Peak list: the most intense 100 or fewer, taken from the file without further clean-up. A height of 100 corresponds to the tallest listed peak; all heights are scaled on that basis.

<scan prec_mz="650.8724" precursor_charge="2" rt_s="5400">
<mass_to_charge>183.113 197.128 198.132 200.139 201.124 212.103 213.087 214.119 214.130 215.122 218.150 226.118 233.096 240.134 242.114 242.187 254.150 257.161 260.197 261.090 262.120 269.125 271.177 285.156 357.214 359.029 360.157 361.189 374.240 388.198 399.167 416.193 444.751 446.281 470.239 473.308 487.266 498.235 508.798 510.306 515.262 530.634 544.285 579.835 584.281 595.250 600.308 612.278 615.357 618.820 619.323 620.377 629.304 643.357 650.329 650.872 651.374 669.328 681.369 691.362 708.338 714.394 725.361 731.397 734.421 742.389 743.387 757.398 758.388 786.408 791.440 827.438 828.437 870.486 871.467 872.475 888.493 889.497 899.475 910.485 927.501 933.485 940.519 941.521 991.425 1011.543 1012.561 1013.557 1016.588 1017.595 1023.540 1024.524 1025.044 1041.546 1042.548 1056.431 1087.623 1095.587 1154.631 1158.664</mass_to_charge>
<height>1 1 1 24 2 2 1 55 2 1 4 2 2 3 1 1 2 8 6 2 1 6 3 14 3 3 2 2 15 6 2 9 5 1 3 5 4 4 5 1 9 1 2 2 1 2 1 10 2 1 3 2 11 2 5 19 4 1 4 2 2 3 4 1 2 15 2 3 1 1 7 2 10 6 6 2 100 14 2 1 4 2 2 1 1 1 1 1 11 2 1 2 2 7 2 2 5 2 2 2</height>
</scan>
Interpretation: AAAAKPGNFVNIK, 99%
Modifications: none
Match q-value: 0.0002
Species: Chlorobaculum tepidum
Cleavage: one end was not made by the enzyme
Residues whose order the peaks leave open: none
Fragment ions:
mz,ion
200.139,int(AK)
214.119,b3
215.122,b3 13C
242.187,y2-H2O
257.161,a4
260.197,y2
262.120,int(NF)
269.125,int(PGN)
271.177,int(AAK)
285.156,b4
357.214,y3-NH3
361.189,int(NFV)
374.240,y3
416.193,int(PGNF)
444.751,y8^2
473.308,y4
508.798,y9^2
510.306,b6
515.262,int(PGNFV)
579.835,y11^2
615.357,y12^2
620.377,y5
629.304,int(PGNFVN)
650.872,precursor^2
651.374,precursor^2 13C
681.369,b8
734.421,y6
791.440,y7
828.437,b9
871.467,y8-NH3
872.475,y8-NH3 13C
888.493,y8
889.497,y8 13C
910.485,b10-NH3
927.501,b10
1013.557,a11
1016.588,y9
1017.595,y9 13C
1023.540,b11-H2O
1024.524,b11-NH3
1041.546,b11
1042.548,b11 13C
1087.623,y10
1154.631,b12
1158.664,y11

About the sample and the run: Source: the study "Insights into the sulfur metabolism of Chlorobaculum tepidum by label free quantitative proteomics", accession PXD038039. Organism of origin: Chlorobaculum tepidum TLS. Experimental condition: material: whole cell lysate; time: 40 hours post incubation. The peptides come from proteins digested with trypsin. The peptide ions were fragmented by HCD.